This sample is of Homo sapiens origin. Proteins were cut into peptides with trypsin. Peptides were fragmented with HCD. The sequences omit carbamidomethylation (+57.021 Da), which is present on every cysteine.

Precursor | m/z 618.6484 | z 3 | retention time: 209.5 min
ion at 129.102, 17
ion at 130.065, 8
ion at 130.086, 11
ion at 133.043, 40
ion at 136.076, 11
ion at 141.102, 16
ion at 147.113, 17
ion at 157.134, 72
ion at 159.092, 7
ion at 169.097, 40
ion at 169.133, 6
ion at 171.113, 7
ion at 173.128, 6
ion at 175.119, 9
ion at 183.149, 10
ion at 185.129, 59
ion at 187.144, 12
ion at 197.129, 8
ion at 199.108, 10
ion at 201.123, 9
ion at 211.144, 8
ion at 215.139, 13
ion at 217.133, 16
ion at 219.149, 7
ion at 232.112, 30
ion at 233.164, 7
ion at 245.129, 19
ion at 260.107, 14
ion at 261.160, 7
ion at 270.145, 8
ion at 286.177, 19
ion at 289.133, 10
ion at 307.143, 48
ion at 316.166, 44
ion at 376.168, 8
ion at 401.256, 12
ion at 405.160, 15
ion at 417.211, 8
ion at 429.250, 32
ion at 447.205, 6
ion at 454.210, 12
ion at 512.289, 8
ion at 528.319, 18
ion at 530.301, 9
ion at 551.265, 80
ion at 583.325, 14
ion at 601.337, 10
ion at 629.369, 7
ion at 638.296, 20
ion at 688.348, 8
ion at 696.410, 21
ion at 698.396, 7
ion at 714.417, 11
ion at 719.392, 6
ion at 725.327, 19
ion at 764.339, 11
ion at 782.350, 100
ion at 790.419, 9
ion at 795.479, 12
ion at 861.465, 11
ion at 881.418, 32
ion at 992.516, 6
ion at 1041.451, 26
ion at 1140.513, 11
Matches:
1. ALTPAFLVCVGSSPFCK 0.99
Elemental formula: C84H132N20O23S2
Precursor error: +1.0 ppm
Explained intensity: 85%
Protein: Tetratricopeptide repeat protein 4 (TTC4, O95801)
Protein positions: 359-375
Measured neutral mass: 1852.923 Da
Residues the ladder does not order: A1-L2, P4-F6
Assignments: 129.102 y1-H2O, 130.086 y1-NH3, 133.043 immonium C(cam), 141.102 int. PA-CO, 147.113 y1, 157.134 a2, 169.097 int. PA, 171.113 int. TP-CO, 185.129 b2, 187.144 int. LT-CO, 197.129 int. LT-H2O, 199.108 int. TP, 215.139 int. LT, 217.133 int. PF-CO, 232.112 int. VC-CO, 233.164 int. FL-CO, 245.129 int. PF, 260.107 int. VC, 261.160 int. FL, 270.145 int. TPA, 286.177 b3, 289.133 y2-H2O, 307.143 y2, 316.166 int. PAF, 405.160 int. PFC, 417.211 int. TPAF, 429.250 int. PAFL, 454.210 y3, 528.319 int. PAFLV, 551.265 y4, 583.325 b6-H2O, 601.337 b6, 638.296 y5, 688.348 int. PAFLVC, 696.410 b7-H2O, 714.417 b7, 725.327 y6, 764.339 y7-H2O, 782.350 y7, 795.479 b8-H2O, 881.418 y8, 1041.451 y9, 1140.513 y10